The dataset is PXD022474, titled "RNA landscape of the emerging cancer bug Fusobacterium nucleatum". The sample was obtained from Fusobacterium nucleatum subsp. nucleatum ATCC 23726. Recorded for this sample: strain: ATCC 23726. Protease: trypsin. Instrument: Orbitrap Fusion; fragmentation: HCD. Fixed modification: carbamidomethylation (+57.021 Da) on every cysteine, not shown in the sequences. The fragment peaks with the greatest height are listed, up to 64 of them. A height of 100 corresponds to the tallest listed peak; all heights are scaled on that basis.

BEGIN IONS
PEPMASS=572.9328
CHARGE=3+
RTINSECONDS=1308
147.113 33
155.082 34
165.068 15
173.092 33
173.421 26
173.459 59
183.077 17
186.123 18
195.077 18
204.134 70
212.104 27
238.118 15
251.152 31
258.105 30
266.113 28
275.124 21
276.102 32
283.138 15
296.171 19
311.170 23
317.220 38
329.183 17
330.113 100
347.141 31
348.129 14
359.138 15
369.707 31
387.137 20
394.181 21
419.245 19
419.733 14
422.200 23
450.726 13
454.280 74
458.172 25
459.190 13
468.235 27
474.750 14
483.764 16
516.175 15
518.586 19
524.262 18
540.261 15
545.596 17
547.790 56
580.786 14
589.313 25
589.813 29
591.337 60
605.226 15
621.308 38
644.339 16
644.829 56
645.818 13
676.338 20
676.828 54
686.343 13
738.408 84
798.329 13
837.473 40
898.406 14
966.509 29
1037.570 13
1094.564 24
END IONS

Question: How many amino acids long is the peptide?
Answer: 15 amino acid residues.

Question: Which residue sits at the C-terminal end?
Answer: Lysine [K].

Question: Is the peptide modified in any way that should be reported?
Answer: Yes: oxidation on M3 and oxidation on M5.

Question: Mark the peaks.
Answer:
147.113: y1
204.134: y2
317.220: y3
454.280: y4
591.337: y5
296.171: y5(2+)
738.408: y6
369.707: y6(2+)
837.473: y7
419.245: y7(2+)
966.509: y8
483.764: y8(2+)
1037.570: y9
1094.564: y10
547.790: y10(2+)
621.308: y11(2+)
348.129: b3
186.123: y2-H2O
474.750: y8-H2O(2+)
589.313: y11-CH4SO(2+)
676.338: y12-H2O(2+)
676.828: y12-NH3(2+)
183.077: b2-H2O
330.113: b3-H2O
458.172: b4-H2O
173.092: a2
251.152: int HL
275.124: int HH
276.102: int M[Oxidation]Q
347.141: int AM[Oxidation]Q
589.813: y11-CH4SO(2+) M+1

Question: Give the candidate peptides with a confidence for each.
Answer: EAM[Oxidation]QM[Oxidation]GAEVFHHLGK [0.99]

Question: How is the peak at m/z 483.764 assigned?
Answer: Peak at m/z 483.764, assigned y8(2+): the last 8 residues (EVFHHLGK), charge 2+.

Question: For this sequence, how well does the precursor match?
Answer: Against the calculated m/z of 572.9326, the error is +0.4 ppm.

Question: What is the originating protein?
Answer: Enolase (eno, Q8RI55), residues 177 to 191.

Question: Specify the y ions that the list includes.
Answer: y1, y2, y3, y4, y5, y6, y7, y8, y9, y10 and y11.